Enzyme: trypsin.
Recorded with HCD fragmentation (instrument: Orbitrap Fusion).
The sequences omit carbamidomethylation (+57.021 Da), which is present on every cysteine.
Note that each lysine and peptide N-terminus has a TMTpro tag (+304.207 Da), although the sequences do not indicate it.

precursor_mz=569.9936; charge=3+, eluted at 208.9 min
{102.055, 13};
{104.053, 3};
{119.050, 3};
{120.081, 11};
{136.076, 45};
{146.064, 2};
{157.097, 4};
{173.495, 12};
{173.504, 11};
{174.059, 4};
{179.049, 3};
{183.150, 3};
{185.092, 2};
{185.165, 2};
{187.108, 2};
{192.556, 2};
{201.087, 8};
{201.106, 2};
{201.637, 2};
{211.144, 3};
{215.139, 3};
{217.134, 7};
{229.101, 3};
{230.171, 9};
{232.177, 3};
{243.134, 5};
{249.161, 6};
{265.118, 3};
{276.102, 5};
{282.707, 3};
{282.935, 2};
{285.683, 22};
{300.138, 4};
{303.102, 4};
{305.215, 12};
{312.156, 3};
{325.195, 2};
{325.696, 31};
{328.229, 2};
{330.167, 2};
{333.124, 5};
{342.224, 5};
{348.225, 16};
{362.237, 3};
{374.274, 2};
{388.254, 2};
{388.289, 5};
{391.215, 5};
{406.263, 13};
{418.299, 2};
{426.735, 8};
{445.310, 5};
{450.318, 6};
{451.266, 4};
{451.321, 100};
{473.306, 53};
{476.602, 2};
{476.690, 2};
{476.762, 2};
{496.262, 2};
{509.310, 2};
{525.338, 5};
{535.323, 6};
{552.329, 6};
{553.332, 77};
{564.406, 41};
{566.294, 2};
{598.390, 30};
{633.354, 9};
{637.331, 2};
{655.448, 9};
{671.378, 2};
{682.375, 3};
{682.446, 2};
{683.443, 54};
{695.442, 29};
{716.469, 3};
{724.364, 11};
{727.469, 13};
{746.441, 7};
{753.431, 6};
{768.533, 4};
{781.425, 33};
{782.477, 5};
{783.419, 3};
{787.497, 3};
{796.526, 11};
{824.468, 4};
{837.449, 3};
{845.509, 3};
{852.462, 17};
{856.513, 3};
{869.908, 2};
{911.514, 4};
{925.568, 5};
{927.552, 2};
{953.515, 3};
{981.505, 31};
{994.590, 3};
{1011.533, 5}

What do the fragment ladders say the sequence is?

Taking the precursor at m/z 569.9936 with its charge of 3+, we get a neutral mass of 1706.959 Da.

The y-ion series, read from the C-terminus, with a start of 19.018 (water plus a proton):
y1 451.321: +432.303 = K(+304.21)
y2 564.406: +113.085 = L/I
y3 727.469: +163.063 = Y
y4 856.513: +129.044 = E
y5 927.552: +71.039 = A
From the end of the y ladder to the whole peptide (MH+): 780.41 = a gap of unknown composition

The b-ion series, read from the N-terminus, with a start of 1.007 (one proton):
b1 406.263: +405.256 = T with the terminal +304.21
b2 553.332: +147.069 = F
b4 781.425: +228.093 = a gap that may be D + L/I, or E + V, or M + P, or N + N (this step gives no order)
b5 852.462: +71.037 = A
b6 981.505: +129.043 = E
Going from the last b ion to the whole peptide (MH+ minus water): 708.45 = a gap of unknown composition

So far the sequence reads TF<gap 228.093>AEYLK, with masses in place of the unread parts. Read L as L or I.

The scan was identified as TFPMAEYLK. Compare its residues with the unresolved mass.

The gap of 228.093 is PM, calculated 228.093.
Total: 1706.956 Da calculated, 1706.959 Da from the precursor.

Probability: 99%
Explained peaks: 102.06 imm. E, 104.05 imm. M, 120.08 imm. F, 136.08 imm. Y, 201.09 internal AE, 201.11 internal PM-CO, 229.10 internal PM, 282.71 y2 2+, 300.14 internal PMA, 305.22 intact tag, 406.26 b1, 451.32 y1, 525.34 a2, 535.32 b2-H2O, 553.33 b2, 564.41 y2, 727.47 y3, 753.43 a4, 781.43 b4, 824.47 a5, 852.46 b5, 856.51 y4, 927.55 y5, 953.52 a6, 981.51 b6